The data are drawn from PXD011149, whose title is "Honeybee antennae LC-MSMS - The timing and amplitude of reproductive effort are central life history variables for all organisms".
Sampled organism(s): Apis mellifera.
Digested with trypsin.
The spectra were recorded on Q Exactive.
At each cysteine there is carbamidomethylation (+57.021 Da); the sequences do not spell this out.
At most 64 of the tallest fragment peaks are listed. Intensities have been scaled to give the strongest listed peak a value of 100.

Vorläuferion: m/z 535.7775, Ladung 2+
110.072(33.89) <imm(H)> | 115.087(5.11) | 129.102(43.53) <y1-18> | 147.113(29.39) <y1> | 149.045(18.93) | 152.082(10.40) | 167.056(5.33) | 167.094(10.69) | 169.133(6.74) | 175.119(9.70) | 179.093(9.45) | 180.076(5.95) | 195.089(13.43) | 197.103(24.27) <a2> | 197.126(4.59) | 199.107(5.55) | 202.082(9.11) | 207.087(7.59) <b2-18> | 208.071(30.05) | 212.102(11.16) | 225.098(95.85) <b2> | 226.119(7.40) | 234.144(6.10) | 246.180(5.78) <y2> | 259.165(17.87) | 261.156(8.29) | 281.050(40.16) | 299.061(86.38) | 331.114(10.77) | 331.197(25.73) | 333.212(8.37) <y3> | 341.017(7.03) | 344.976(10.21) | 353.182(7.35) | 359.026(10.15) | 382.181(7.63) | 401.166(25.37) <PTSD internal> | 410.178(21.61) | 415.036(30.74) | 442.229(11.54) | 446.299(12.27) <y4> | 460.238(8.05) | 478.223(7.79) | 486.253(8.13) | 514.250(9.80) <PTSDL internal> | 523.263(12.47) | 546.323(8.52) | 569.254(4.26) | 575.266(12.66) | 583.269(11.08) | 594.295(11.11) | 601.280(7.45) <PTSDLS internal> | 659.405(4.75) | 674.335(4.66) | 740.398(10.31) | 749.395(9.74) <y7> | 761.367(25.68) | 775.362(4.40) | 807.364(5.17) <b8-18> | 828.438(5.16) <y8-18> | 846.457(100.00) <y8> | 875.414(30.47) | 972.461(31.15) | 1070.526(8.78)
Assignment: SHPTSDLSVK, 0.99
Modified residues: none | Formula: C45H75N13O17 | Error: +0.1 ppm | Share of listed intensity explained: 39% | Bonds covered: 6 of 9 | Taxon: Apis mellifera | Residues the ladder does not order: S1-H2, T4-D6